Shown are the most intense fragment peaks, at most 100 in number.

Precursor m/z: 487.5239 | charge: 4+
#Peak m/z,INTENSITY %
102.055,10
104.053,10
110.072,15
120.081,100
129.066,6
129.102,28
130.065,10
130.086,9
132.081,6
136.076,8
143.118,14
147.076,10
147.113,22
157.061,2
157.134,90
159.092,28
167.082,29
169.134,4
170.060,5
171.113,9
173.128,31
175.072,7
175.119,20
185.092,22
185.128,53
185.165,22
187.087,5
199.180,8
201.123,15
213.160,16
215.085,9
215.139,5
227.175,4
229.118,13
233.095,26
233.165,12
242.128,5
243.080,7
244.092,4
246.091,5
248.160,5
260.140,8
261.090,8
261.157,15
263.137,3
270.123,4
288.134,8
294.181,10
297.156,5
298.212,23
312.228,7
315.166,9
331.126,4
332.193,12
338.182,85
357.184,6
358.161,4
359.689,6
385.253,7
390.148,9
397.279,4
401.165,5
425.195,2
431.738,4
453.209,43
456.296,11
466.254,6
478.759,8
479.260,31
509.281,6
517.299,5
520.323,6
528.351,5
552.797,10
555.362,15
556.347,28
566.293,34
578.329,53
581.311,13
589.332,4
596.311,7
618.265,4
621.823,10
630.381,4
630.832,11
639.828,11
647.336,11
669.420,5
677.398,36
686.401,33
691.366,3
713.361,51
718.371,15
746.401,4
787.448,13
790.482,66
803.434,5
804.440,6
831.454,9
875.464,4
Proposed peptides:
1) KILGSGISSSSVLHGMVFK (secure, 98%)
Modifications: none
Formula: C87H147N23O25S
Theoretical neutral mass: 1946.0659 Da
Mass error: +0.3 ppm
Cleavages seen: 10 of 18
Taxon: Homo sapiens
Precursor neutral mass: 1946.066 Da
Peak assignments:
104.05  imm. M
110.07  imm. H
120.08  imm. F
129.10  y1-18
130.09  y1-17
147.11  y1
169.13  b3-18^2
294.18  y2
359.69  y6^2
509.28  b11^2
528.35  a6
552.80  y10^2
556.35  b6
581.31  y5
596.31  y11^2
639.83  y12^2
718.37  y6
831.45  y7

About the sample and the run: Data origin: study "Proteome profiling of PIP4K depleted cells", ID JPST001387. Sample organism: Homo sapiens. Experimental condition: strain: U2OS; material: cells. Peptides were produced with trypsin as the protease. Acquisition was done on Q Exactive.